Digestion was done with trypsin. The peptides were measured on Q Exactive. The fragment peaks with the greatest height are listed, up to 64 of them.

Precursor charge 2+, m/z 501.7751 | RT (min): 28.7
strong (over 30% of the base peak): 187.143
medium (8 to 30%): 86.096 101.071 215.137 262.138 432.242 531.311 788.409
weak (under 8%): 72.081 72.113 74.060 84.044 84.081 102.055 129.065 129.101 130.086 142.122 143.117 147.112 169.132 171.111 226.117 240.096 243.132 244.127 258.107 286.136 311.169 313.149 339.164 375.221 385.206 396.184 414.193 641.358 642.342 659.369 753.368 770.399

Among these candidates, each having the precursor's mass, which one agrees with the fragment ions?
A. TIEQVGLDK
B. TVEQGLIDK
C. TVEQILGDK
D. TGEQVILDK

Option A: TIEQVGLDK.

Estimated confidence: 0.99
Peak labels: 147.11 = y(1), 262.14 = y(2), 375.22 = y(3), 432.24 = y(4), 531.31 = y(5), 659.37 = y(6), 788.41 = y(7), 215.14 = b(2), 129.10 = y(1)-H2O, 130.09 = y(1)-NH3, 244.13 = y(2)-H2O, 641.36 = y(6)-H2O, 642.34 = y(6)-NH3, 770.40 = y(7)-H2O, 74.06 = a(1), 187.14 = a(2), 143.12 = internal GL-CO, 171.11 = internal GL, 240.10 = internal EQ-H2O, 243.13 = internal IE, 258.11 = internal EQ, 286.14 = internal GLD, 385.21 = internal VGLD, 414.19 = internal EQVG, 72.08 = immonium V, 84.04 = immonium E-H2O, 84.08 = immonium K-NH3, 86.10 = immonium L/I, 101.07 = immonium Q, 102.06 = immonium E